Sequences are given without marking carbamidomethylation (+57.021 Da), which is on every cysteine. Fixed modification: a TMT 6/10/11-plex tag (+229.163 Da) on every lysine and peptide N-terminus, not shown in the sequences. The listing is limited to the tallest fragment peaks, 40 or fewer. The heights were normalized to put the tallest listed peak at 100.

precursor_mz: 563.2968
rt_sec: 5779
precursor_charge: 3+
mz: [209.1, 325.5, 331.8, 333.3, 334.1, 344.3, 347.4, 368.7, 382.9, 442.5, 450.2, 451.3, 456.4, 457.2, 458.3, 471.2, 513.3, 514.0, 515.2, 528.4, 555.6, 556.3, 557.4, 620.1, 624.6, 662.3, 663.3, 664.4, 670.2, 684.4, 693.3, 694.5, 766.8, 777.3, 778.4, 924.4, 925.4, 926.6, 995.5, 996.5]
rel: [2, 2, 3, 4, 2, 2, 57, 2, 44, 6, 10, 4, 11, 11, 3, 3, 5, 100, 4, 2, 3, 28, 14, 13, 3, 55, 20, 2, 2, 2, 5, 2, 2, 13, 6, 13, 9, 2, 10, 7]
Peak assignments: 514.0 (b7 2+); 347.4 (b4 2+); 662.3 (y5); 382.9 (b5 2+); 556.3 (b3); 663.3 (y5 iso1); 557.4 (b3 iso1); 924.4 (y7); 777.3 (y6); 620.1 (b9 2+); 457.2 (b2); 456.4 (b6 2+); 995.5 (y8); 450.2 (y3); 925.4 (y7 iso1); 996.5 (y8 iso1); 778.4 (y6 iso1); 693.3 (b4); 451.3 (y3 iso1); 458.3 (b2 iso1); 331.8 (y5 2+); 694.5 (b4 iso1); 344.3 (b1); 528.4 (a3)
Peptide: NIVHAFDPDQFR [99%]
Mods: only the fixed ones | Theoretical neutral mass: 1686.8681 Da | Mass error: +0.3 ppm | Explained intensity: 91% | Species: Paratrimastix pyriformis | Neutral mass: 1686.869 Da

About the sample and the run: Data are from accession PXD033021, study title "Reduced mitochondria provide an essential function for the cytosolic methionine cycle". The sample comes from Paratrimastix pyriformis. Recorded for this sample: material: cells; tmt channels: differential centrifugation subcellular fractions (LOPIT). Digested with trypsin. Mass spectrometer: Orbitrap Fusion. Fragmentation method: CID. Low-resolution MS/MS; allow 0.5 m/z on fragment masses.